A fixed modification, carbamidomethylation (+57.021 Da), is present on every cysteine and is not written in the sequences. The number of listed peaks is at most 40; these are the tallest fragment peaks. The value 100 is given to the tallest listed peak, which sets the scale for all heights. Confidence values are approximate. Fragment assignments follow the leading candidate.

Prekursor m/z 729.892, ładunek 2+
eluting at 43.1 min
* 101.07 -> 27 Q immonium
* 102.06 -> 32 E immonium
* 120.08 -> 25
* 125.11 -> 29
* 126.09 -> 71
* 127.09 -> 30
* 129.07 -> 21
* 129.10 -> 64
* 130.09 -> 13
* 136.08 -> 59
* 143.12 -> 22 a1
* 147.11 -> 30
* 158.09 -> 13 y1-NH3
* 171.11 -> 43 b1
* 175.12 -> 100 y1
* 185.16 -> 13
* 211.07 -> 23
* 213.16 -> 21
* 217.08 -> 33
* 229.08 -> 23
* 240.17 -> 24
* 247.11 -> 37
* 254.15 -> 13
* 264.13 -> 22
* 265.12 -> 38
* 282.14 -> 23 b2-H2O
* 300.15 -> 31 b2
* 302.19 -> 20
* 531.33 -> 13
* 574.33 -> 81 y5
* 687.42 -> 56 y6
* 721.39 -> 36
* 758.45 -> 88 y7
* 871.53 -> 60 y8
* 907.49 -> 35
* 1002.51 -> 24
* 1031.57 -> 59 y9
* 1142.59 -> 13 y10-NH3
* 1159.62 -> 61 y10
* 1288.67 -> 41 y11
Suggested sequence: (ac)-KEQCLALGTQLR
Estimated confidence: 0.90
Modified residues: acetylation on the N-terminus
Calculated monoisotopic mass: 1457.7660 Da
Taxon: Phaeodactylum tricornutum
Observed mass: 1457.769 Da
Residues the ladder does not order: G8-L11

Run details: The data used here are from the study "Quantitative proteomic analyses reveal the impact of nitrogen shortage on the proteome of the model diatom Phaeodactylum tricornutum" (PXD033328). The sample is from Phaeodactylum tricornutum. 20 µg protein stacked in NuPAGE gel, in-gel trypsin digestion, tip-based strong cation exchange into 4 fractions, C18 desalting; nanoLC (Reprosil C18, 140 min gradient) on Q Exactive HF, data-dependent MS/MS. The sample: strain: Pt1 CCMP2561; material: cells; time: 7 days. Digestion protease: trypsin. Mass spectrometer: Q Exactive HF. Fragmentation method: HCD.